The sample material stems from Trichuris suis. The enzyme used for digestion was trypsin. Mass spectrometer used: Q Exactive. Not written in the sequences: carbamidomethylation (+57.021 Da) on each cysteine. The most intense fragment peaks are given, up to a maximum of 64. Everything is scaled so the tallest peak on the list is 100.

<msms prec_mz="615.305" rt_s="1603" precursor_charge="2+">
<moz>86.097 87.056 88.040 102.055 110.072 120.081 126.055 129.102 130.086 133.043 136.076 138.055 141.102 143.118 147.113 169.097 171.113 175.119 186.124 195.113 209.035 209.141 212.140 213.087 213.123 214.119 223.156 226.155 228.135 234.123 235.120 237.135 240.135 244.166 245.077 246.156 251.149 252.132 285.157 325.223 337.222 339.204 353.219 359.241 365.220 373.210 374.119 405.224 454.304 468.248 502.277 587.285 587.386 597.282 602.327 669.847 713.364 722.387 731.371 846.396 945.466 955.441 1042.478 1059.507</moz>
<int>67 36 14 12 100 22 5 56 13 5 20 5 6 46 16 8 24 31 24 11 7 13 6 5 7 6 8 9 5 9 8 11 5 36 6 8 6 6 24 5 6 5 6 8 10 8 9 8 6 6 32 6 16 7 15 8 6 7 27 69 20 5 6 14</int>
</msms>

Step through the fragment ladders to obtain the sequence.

The precursor at m/z 615.305, charge 2+, has a neutral mass of 1228.595 Da.

Here is the y series, read from the C-terminus and starting from water plus a proton (19.018):
y1 175.119: +156.101 = R
y2 246.156: +71.037 = A
y3 359.241: +113.085 = L/I
y5 602.327: +243.086 = a gap that could be D + Q, or E + N, or G + W
y6 731.371: +129.044 = E
y7 846.396: +115.025 = D
y8 945.466: +99.070 = V
y9 1059.507: +114.041 = N
Intact peptide (MH+) less the final y ion: 170.10 = a gap that could be A + V, or G + L/I

With a proton (1.007) as the starting point, the b ladder from the N-terminus reads:
b2 171.113: +170.106 = a gap that could be A + V, or G + L/I
b3 285.157: +114.044 = N

Result: <gap 170.106>NVDE<gap 243.086>LAR, incomplete where a mass is shown. L stands for leucine or isoleucine, which have the same mass.

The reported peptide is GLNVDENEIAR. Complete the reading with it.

170.106: GL, 170.106 by calculation
243.086: NE, 243.086 by calculation
Its calculated mass is 1228.605 Da, and the precursor gives 1228.595.

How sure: probable
Ions assigned:
175.119: y1
246.156: y2
359.241: y3
602.327: y5
731.371: y6
846.396: y7
945.466: y8
1059.507: y9
171.113: b2
285.157: b3
713.364: y6-H2O
1042.478: y9-NH3
143.118: a2
86.097: L/I immonium
87.056: N immonium
88.040: D immonium
102.055: E immonium